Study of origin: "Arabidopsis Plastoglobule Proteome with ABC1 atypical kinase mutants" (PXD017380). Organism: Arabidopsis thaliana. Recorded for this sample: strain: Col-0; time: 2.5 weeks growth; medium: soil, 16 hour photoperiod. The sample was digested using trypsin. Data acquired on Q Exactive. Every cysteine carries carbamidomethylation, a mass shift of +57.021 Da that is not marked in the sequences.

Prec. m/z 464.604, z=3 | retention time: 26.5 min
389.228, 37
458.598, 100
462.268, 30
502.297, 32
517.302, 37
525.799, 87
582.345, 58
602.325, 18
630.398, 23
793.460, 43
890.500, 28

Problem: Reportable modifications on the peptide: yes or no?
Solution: None to report.

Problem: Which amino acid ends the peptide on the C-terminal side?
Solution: R (arginine).

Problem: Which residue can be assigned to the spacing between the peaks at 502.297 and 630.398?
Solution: The gap amounts to 128.101; the matching residue is lysine (K) at residue mass 128.095.

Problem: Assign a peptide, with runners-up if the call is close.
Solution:
1) EVIEKYKIDVR | confident, 99%

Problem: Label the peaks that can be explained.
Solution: 458.598 = precursor-H2O^3, 502.297 = y4, 525.799 = y8^2, 582.345 = y9^2, 630.398 = y5, 793.460 = y6, 890.500 = b7

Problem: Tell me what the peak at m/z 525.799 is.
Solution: m/z 525.799, ion y8^2, the last 8 residues (EKYKIDVR), charge 2+.

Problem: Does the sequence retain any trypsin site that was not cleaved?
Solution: 2; cleavage was missed after K5 and K7.

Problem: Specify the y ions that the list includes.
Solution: y4, y5, y6, y8 and y9.